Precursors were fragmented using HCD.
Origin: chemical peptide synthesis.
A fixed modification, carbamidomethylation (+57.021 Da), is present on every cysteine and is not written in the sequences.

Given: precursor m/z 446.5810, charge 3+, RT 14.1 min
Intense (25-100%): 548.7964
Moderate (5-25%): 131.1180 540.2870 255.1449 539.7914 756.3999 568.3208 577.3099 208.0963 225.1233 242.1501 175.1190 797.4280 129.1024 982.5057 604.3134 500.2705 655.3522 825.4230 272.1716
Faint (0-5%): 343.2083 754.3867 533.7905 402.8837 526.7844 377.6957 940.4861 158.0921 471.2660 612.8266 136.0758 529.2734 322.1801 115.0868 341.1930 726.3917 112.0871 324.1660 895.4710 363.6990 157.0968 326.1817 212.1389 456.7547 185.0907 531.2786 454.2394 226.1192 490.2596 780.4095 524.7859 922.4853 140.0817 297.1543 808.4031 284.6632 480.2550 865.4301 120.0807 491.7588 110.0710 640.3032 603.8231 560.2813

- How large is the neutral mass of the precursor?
  Multiplying (m/z − 1.00728) by 3 gives a neutral mass of 1336.721 Da.

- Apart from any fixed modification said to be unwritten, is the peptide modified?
  No, there is none to report.

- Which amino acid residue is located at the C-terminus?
  R, arginine.

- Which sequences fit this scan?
  LQPSRTSPQAPR
Reliability: near certain

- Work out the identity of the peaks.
  y1 = 175.1190; y2 = 272.1716; y3 = 343.2083; y4 = 471.2660; y5 = 568.3208; y5(2+) = 284.6632; y6 = 655.3522; y7 = 756.3999; y8(2+) = 456.7547; y9(2+) = 500.2705; y10(2+) = 548.7964; y11(2+) = 612.8266; b2 = 242.1501; b10(2+) = 533.7905; y1-NH3 = 158.0921; y2-NH3 = 255.1449; y3-NH3 = 326.1817; y4-NH3 = 454.2394; y8-NH3 = 895.4710; y9-NH3 = 982.5057; y9-NH3(2+) = 491.7588; y10-H2O(2+) = 539.7914; y10-NH3(2+) = 540.2870; y11-H2O(2+) = 603.8231; y11-NH3(2+) = 604.3134; b2-NH3 = 225.1233; b3-NH3 = 322.1801; b10-H2O(2+) = 524.7859; internal PS-CO = 157.0968; internal PS = 185.0907; internal QP = 226.1192; internal PQA = 297.1543; internal PSR = 341.1930; internal PSRTS = 529.2734; imm R-NH3 = 112.0871

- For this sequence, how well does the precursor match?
  theoretical_mz=446.5810; error=0.0 ppm.

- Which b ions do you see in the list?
  b2 and b10.

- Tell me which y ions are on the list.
  y1, y2, y3, y4, y5, y6, y7, y8, y9, y10 and y11.